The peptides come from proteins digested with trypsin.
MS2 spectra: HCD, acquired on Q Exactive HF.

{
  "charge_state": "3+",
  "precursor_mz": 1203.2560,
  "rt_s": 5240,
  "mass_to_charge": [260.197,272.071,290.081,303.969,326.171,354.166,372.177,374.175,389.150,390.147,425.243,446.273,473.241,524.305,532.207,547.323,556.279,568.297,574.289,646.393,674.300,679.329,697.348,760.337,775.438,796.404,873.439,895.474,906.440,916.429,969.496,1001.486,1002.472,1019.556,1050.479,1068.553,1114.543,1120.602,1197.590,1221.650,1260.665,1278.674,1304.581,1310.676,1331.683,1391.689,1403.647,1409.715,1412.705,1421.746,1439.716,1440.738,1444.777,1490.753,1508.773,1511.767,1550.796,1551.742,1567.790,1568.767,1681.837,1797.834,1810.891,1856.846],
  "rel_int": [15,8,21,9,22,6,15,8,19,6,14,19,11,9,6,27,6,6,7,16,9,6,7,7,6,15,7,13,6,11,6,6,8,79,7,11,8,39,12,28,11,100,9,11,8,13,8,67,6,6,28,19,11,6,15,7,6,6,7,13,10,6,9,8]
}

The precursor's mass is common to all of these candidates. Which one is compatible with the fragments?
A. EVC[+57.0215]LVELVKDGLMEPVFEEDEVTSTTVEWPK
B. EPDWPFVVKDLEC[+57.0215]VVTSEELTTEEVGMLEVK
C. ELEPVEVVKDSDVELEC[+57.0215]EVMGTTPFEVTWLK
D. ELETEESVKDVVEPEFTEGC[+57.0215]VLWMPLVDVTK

Choose C, ELEPVEVVKDSDVELEC[+57.0215]EVMGTTPFEVTWLK.

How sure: 0.99
Ion assignments:
m/z 260.197: y2
m/z 272.071: int. EC[+57.0215]-H2O
m/z 290.081: int. EC[+57.0215]
m/z 326.171: int. EPV
m/z 354.166: b3-H2O
m/z 372.177: b3
m/z 389.150: int. C[+57.0215]EV
m/z 446.273: y3
m/z 473.241: int. PFEV
m/z 524.305: int. PVEVV
m/z 532.207: int. ELEC[+57.0215]
m/z 547.323: y4
m/z 568.297: b5
m/z 574.289: int. PFEVT
m/z 646.393: y5
m/z 679.329: b6-H2O
m/z 697.348: b6
m/z 775.438: y6
m/z 796.404: b7
m/z 895.474: b8
m/z 1019.556: y8
m/z 1050.479: b18²⁺
m/z 1120.602: y9
m/z 1197.590: precursor-NH3³⁺
m/z 1221.650: y10
m/z 1260.665: y11-H2O
m/z 1278.674: y11
m/z 1391.689: y12-H2O
m/z 1409.715: y12
m/z 1439.716: b13
m/z 1490.753: y13-H2O
m/z 1508.773: y13
m/z 1551.742: b14-NH3
m/z 1568.767: b14
m/z 1681.837: b15
m/z 1797.834: y15
m/z 1810.891: b16